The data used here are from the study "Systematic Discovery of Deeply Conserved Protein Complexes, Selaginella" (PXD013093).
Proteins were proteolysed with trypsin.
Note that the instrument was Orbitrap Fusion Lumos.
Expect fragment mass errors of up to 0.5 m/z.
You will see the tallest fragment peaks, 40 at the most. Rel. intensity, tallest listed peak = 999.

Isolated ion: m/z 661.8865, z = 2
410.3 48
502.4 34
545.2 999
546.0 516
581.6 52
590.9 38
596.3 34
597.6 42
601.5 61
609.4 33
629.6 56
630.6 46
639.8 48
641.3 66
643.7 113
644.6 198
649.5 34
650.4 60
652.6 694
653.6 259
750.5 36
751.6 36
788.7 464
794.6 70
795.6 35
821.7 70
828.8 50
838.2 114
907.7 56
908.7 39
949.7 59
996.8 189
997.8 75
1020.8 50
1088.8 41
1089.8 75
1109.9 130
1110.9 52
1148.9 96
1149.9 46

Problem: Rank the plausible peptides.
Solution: GRLPANLVQAQR (confidence 99%)

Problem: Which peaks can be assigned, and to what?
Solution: 502.4 = y4, 601.5 = y5 +V, 828.8 = y7 +NL, 996.8 = y9 +PA, 1109.9 = y10 +L, 821.7 = b8, 949.7 = b9 +Q, 1020.8 = b10 +A, 1148.9 = b11 +Q, 581.6 = a6, 652.6 = p-18^2, 997.8 = y9+i, 1110.9 = y10+i, 1149.9 = b11+i

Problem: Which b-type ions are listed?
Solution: b8, b9, b10 and b11.